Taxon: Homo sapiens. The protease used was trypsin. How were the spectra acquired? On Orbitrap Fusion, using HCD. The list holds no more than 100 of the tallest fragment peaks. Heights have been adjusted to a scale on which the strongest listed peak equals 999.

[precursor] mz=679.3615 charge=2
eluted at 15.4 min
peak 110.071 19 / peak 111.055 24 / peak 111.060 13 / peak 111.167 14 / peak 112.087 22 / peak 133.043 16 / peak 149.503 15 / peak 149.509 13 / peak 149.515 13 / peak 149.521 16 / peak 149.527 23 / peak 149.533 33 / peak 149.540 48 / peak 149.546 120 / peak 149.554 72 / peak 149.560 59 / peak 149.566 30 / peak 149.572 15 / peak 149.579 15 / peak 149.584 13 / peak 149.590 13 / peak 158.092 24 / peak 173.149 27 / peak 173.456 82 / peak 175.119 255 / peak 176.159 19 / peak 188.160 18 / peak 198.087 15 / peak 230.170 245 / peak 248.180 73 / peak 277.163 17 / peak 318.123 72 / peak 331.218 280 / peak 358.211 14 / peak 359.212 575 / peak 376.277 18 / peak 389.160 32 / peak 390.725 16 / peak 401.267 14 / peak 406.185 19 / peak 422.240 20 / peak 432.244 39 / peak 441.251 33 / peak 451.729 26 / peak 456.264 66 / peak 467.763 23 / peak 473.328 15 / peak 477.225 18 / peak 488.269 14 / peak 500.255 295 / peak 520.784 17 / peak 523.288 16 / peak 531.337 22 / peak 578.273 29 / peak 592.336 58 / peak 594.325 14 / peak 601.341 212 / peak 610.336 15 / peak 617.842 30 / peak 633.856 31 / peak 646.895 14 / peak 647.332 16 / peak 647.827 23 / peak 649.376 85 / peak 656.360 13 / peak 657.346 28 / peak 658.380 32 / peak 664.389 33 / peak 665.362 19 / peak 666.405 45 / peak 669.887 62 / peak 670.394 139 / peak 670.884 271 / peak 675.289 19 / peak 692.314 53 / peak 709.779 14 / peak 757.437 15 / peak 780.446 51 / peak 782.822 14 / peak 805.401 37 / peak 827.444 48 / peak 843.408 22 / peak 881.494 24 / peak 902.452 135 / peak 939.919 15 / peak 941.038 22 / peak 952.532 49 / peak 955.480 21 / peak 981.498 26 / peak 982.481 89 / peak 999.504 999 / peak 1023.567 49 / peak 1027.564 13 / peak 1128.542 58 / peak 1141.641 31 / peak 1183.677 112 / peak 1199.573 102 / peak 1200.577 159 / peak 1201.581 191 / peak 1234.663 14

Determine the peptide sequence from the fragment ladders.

For the precursor at m/z 679.3615 in charge state 2+, the neutral mass is 1356.708 Da.

y series, read from the C-terminus, beginning at water plus a proton (19.018):
y1 175.119: +156.101 = R
y3 406.185: +231.066 = a gap consistent with A + C(+57.02)
y4 477.225: +71.040 = A
y5 578.273: +101.048 = T
y6 692.314: +114.041 = N
y7 805.401: +113.087 = L/I
y8 902.452: +97.051 = P
y9 999.504: +97.052 = P
Spacing between the final y ion and MH+: 358.21 = E with the terminal +229.16

b series, read from the N-terminus, beginning at a proton (1.007):
b1 359.212: +358.205 = E with the terminal +229.16
b2 456.264: +97.052 = P
b4 666.405: +210.141 = a gap consistent with L/I + P
b5 780.446: +114.041 = N
b6 881.494: +101.048 = T
b7 952.532: +71.038 = A
b8 1023.567: +71.035 = A
Remainder from the last b ion to MH+ minus water: 316.14 = a gap consistent with C(+57.02) + R

b 1023.567 plus y 175.119 differs from the neutral mass plus two protons by 160.04 = C(+57.02)

Match = [TMT6plex]-EPPLNTAAC[Carbamidomethyl]R, mass (calc.) = 1356.702 Da. The steps do not tell L from I, so the letters chosen there are not shown by the ladders.

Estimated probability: 99%
Peaks accounted for:
999.504  y(9)
359.212  b(1)
500.255  y(9)²⁺
331.218  a(1)
175.119  y(1)
230.170  whole tag
902.452  y(8)
982.481  y(9)-NH3
318.123  y(2)-NH3
456.264  b(2)
692.314  y(6)
780.446  b(5)
952.532  b(7)
1023.567  b(8)
666.405  b(4)
805.401  y(7)
389.160  y(3)-NH3
578.273  y(5)
451.729  y(8)²⁺
981.498  y(9)-H2O
158.092  y(1)-NH3
881.494  b(6)
112.087  imm. R-NH3
422.240  int(PPLN)
675.289  y(6)-NH3
406.185  y(3)
477.225  y(4)
133.043  imm. C(cam)
523.288  int(PPLNT)
594.325  int(PPLNTA)